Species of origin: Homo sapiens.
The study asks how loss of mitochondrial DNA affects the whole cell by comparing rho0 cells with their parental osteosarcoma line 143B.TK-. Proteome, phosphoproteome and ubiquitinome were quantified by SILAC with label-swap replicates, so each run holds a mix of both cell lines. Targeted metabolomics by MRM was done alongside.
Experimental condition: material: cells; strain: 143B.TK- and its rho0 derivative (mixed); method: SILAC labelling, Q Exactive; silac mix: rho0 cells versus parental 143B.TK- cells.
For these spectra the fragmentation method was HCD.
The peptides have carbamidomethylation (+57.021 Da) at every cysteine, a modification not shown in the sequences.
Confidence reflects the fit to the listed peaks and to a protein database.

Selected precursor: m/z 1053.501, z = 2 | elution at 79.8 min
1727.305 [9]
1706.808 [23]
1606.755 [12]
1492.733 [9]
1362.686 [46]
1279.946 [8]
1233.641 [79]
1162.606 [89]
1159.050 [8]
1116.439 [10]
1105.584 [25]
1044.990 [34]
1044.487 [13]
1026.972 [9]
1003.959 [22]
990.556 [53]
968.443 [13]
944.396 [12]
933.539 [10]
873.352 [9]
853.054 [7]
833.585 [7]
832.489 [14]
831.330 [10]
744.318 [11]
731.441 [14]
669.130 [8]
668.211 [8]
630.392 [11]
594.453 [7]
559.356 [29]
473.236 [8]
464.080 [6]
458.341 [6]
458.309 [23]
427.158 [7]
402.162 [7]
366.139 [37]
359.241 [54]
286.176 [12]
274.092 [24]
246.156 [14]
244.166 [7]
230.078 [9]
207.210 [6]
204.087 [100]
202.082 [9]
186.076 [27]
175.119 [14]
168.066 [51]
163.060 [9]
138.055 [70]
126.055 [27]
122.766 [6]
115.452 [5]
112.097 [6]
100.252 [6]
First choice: VANNTN[+0.9840]EEAGDGTTTATVLAR
Assignment confidence: favoured, 70%
Runners-up: VANN[+0.9840]TNEEAGDGTTTATVLAR - outside chance, 15%; VAN[+0.9840]NTNEEAGDGTTTATVLAR - outside chance, 10%
These differ only in where the modification sits.
Protein match: 60 kDa heat shock protein, mitochondrial (HSPD1, P10809); Organism: Homo sapiens; Observed mass: 2104.987 Da
Assigned peaks (top candidate):
ion	m/z
y_1	175.119
internal-GDG	230.078
y_2	246.156
y_3	359.241
y_4	458.309
y_5	559.356
y_6	630.392
y_7	731.441
b_7	744.318
y_8	832.489
b_8	873.352
y_9	933.539
b_9	944.396
y_19 2+	968.443
y_10	990.556
y_20 2+	1003.959
precursor-H2O 2+	1044.487
precursor-NH3 2+	1044.990
y_11	1105.584
b_11	1116.439
y_12	1162.606
y_13	1233.641
y_14	1362.686
y_16	1606.755